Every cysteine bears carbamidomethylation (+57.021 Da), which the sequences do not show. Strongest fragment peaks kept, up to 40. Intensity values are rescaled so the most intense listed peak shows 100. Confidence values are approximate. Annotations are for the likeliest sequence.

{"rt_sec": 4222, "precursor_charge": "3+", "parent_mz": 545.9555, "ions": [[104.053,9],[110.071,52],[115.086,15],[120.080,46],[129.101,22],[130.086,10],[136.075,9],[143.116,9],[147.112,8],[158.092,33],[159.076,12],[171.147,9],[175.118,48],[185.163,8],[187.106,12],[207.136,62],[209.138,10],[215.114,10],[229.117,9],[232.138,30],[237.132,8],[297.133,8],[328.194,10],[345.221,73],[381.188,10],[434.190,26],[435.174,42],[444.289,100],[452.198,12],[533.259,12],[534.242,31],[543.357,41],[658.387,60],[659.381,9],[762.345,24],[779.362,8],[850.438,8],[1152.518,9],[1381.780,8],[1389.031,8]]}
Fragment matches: {"175.118": "y1 +R", "232.138": "y2 +G", "345.221": "y3 +L", "444.289": "y4 +V", "543.357": "y5 +V", "658.387": "y6 +D", "452.198": "b3 +QWH", "158.092": "y1-NH3", "215.114": "y2-NH3", "328.194": "y3-NH3", "297.133": "b2-H2O", "434.190": "b3-H2O", "435.174": "b3-NH3", "533.259": "b4-H2O", "534.242": "b4-NH3", "762.345": "b6-NH3", "381.188": "b6-H2O 2+", "209.138": "int(HV-CO)", "229.117": "int(ID)", "237.132": "int(HV)", "110.071": "imm H"}
Hits:
  QWHVIDAQDVVLGR (confidence 99%)
PTMs: none; Molecular formula: C73H114N22O21; Explained intensity: 70%; Bond coverage: 7 of 13; Source protein: Large ribosomal subunit protein uL13 (rplM, Q53874); Protein's organism: Streptomyces coelicolor; Neutral mass: 1634.845 Da; Order taken from the database: Q1-H3, V4-Q8

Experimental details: The sample under study is from Streptomyces coelicolor A3(2). YEME cultures treated with 0.25 µg/ml tetracycline for 2 h; 70S ribosomes purified by sucrose gradient, urea denatured, reduced, alkylated, trypsin digested, C18 cleaned; nanoLC C18 100 min gradient, Q Exactive HCD, label-free quantification in MaxQuant. Sample conditions: strain: A3(2); material: 70S ribosome fraction; genotype: wild type; treatment: untreated. Digestion: trypsin. Mass spectrometer: Q Exactive. Fragmentation method: HCD.